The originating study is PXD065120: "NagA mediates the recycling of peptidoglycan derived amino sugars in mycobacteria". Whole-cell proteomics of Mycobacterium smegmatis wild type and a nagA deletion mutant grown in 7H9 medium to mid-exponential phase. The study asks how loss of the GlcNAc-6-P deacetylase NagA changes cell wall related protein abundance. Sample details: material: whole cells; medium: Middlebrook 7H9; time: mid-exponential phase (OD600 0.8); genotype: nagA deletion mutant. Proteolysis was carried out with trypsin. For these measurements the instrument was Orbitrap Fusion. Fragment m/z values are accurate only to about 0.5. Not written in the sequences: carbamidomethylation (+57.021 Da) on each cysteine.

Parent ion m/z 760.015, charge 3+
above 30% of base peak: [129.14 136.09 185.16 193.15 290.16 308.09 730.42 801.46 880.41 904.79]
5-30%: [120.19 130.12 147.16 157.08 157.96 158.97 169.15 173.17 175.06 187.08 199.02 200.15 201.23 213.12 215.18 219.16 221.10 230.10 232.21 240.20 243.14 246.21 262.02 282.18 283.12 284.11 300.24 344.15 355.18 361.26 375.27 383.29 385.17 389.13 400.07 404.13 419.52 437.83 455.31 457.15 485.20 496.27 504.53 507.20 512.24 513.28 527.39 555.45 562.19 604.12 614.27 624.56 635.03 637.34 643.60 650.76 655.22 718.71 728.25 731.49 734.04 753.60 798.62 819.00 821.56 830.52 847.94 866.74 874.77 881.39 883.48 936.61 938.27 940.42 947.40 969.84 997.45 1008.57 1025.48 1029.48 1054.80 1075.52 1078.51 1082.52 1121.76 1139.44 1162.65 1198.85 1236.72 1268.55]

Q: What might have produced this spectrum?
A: GYSVLVEM[+15.9949]DADGSHAPEELSR (prob. 99%)

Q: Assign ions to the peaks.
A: y1 = 175.06 | y2 = 262.02 | y3 = 375.27 | y6 = 730.42 | y7 = 801.46 | y9 = 1025.48 | y9++ = 513.28 | y10 = 1082.52 | y12 = 1268.55 | y12++ = 635.03 | y15++ = 830.52 | y17++ = 936.61 | y19++ = 1029.48 | b2 = 221.10 | b3 = 308.09 | y1-H2O = 157.08 | b3-H2O = 290.16 | a2 = 193.15 | immonium Y = 136.09 | y6 iso1 = 731.49

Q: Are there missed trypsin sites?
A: Zero.